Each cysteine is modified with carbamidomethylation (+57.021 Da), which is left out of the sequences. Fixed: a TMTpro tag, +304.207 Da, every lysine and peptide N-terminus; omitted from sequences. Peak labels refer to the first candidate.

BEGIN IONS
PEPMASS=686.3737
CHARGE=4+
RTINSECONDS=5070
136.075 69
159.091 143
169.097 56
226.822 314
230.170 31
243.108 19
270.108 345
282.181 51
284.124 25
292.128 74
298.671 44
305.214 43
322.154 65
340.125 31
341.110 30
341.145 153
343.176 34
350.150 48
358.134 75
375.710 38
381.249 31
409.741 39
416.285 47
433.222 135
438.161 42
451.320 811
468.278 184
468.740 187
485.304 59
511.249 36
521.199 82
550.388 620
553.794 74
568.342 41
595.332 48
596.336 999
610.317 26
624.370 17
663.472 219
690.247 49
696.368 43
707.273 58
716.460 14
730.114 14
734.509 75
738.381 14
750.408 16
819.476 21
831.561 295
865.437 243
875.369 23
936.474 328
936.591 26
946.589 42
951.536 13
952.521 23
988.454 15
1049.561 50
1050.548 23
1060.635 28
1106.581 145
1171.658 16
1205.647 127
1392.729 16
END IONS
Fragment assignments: 596.336 b_2, 451.320 y_1, 550.388 y_2, 270.108 int(PGD), 936.474 b_6, 831.561 y_5, 865.437 b_5, 663.472 y_3, 468.278 b_1, 341.145 int(PGDA), 1106.581 b_8, 159.091 W immonium, 1205.647 b_9, 521.199 int(YQND), 734.509 y_4, 358.134 int(QND), 292.128 int(YQ), 136.075 Y immonium, 322.154 int(WY-CO), 169.097 int(PA), 282.181 int(PAL), 1049.561 b_7, 350.150 int(WY), 416.285 y_5 2+, 305.214 whole tag, 946.589 y_6, 568.342 a_2, 511.249 int(PGDALG), 343.176 int(GVW), 381.249 int(PALV), 1060.635 y_7, 284.124 int(DPA), 243.108 int(QN), 750.408 b_4, 1171.658 y_8-NH3
Potential peptides:
1) YQPGDALGVWYQNDPALVK (confidence 99%)
Elemental formula: C115[13C]14H194N26[15N]4O35 | Precursor mass error: -0.6 ppm | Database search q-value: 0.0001 | Precursor neutral mass: 2741.466 Da

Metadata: The protein sample was treated with trypsin for digestion. Instrument | Orbitrap Fusion Lumos.